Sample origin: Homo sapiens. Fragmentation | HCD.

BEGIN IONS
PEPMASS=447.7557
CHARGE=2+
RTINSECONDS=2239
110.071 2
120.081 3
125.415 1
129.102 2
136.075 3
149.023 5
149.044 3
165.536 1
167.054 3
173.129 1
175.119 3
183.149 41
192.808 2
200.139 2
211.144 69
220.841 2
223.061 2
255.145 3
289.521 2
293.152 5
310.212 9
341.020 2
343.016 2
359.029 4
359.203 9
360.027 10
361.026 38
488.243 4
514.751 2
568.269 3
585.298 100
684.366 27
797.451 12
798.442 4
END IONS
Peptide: PLVPESPR
ID confidence: confident
Next best: none in contention
Error: -0.2 ppm | From protein: Zinc finger C3HC-type protein 1 (ZC3HC1, Q86WB0) | Protein positions: 316-323 | Observed mass: 893.497 Da | Residues the ladder does not order: S6-P7
Fragment annotation: 175.12 = y1; 183.15 = a2; 211.14 = b2; 255.15 = y2-NH3; 293.15 = y5^2+; 310.21 = b3; 359.20 = y3; 488.24 = y4; 568.27 = y5-NH3; 585.30 = y5; 684.37 = y6; 797.45 = y7